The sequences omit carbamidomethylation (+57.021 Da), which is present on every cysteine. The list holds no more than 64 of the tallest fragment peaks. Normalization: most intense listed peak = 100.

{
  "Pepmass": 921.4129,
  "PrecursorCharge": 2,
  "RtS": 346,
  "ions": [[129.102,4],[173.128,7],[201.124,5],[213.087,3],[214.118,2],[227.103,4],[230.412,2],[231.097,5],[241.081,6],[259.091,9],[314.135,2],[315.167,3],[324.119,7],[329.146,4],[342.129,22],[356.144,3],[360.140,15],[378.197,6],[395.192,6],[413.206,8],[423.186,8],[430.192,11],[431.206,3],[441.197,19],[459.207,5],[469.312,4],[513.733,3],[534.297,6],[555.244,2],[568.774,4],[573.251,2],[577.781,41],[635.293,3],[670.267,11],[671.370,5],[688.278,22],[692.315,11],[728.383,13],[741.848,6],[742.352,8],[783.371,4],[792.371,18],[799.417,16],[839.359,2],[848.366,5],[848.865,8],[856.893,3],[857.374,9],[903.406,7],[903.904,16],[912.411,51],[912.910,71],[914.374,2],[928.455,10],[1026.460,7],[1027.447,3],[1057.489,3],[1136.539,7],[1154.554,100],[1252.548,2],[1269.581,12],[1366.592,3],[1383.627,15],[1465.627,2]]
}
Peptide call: EETVNDPEEAGHRSGSK, 0.99
Modified residues: none; Calculated mass: 1840.8187 Da; Matched intensity: 87%; Species: Homo sapiens; Observed mass: 1840.811 Da; Residues the ladder does not order: G11-H12, S14-S16
Fragment matches: 129.10 y1-H2O+, 173.13 int. TV-CO, 201.12 int. TV, 213.09 int. DP, 214.12 int. VN, 227.10 int. PE, 231.10 a2+, 241.08 b2-H2O+, 259.09 b2+, 315.17 int. TVN, 329.15 int. VND, 342.13 b3-H2O+, 356.14 int. PEE, 360.14 b3+, 378.20 y4+, 430.19 int. TVND, 441.20 b4-H2O+, 459.21 b4+, 534.30 y5+, 555.24 b5-H2O+, 568.77 y11-H2O++, 573.25 b5+, 577.78 y11++, 635.29 y12++, 670.27 b6-H2O+, 688.28 b6+, 692.32 y13++, 728.38 y7+, 741.85 y14++, 742.35 y14++ isotope, 783.37 y15-H2O++, 792.37 y15++, 799.42 y8+, 839.36 b16-H2O++, 848.37 b16++, 848.87 b16++ isotope, 856.89 y16++, 912.41 precursor-H2O++, 912.91 precursor-NH3++, 914.37 b8+, 928.46 y9+, 1057.49 y10+, 1136.54 y11-H2O+, 1154.55 y11+, 1252.55 y12-NH3+, 1269.58 y12+, 1366.59 y13-NH3+, 1383.63 y13+

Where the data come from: The sample is from Homo sapiens. Conditions of this sample: method: Q Exactive, LC-MS/MS. The peptides come from proteins digested with trypsin. MS/MS fragmentation: HCD.